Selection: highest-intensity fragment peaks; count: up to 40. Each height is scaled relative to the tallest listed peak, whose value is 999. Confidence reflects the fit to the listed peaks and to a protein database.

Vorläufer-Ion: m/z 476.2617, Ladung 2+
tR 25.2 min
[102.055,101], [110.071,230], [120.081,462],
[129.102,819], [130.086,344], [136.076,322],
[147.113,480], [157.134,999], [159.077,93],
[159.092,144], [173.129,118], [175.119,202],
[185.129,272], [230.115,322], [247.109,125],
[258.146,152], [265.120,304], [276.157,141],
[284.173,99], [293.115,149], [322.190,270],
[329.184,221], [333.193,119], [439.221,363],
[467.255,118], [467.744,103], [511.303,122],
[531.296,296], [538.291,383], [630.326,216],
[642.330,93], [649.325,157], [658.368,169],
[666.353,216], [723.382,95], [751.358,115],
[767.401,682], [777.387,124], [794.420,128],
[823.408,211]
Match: ALTQVYEK, 0.99
Theoretical neutral mass: 950.5073 Da
Intensity explained: 68%
Residues the ladder does not order: A1-L2
Peaks accounted for: 102.055 immonium E, 129.102 y1-H2O, 130.086 y1-NH3, 136.076 immonium Y, 147.113 y1, 157.134 a2, 185.129 b2, 230.115 TQ internal, 258.146 y2-H2O, 265.120 YE-CO internal, 276.157 y2, 293.115 YE internal, 329.184 TQV internal, 439.221 y3, 467.255 parent-H2O++, 467.744 parent-NH3++, 538.291 y4, 649.325 y5-NH3, 658.368 b6-H2O, 666.353 y5, 767.401 y6

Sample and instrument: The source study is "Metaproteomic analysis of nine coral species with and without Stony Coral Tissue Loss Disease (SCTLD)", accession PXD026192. Sample details: organism: Pseudodiploria clivosa; material: coral nubbin (tissue with skeleton). Proteins were digested with trypsin. Instrument | Orbitrap Fusion Lumos.